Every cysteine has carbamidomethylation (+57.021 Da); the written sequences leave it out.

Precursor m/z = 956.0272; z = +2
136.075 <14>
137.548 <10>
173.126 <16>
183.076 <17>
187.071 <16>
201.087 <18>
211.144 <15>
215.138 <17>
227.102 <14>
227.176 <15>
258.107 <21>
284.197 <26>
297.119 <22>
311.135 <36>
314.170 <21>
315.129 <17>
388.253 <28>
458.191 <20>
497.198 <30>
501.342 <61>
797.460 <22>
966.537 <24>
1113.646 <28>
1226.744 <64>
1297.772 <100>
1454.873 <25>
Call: EAQEGVAIEIAEAVLGALK
P(correct): 0.90
Could also be: none close
Mods: none; Calculated monoisotopic mass: 1910.0361 Da; Precursor mass error: +2.0 ppm; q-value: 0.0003; Observed mass: 1910.040 Da; Residues whose order the peaks leave open: E1-A2, Q3-E4, G5-V6, E9-V14, G16-K19
Peak identities:
| m/z | ion |
|---|---|
| 388.253 | y4 |
| 501.342 | y5 |
| 1113.646 | y11 |
| 1226.744 | y12 |
| 1297.772 | y13 |
| 201.087 | b2 |
| 458.191 | b4 |
| 183.076 | b2-H2O |
| 311.135 | b3-H2O |
| 497.198 | b5-H2O |
| 187.071 | int EG |
| 258.107 | int QE |
| 284.197 | int VAI |
| 297.119 | int QEG-H2O |
| 314.170 | int AIE |
| 315.129 | int QEG |

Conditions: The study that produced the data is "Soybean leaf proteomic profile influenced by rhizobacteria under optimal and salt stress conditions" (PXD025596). The specimen is from Glycine max. Recorded for this sample: material: leaf; setting: growth chamber, vermiculite; time: 28 days after planting. Proteolysis was carried out with trypsin. Spectra from Q Exactive HF.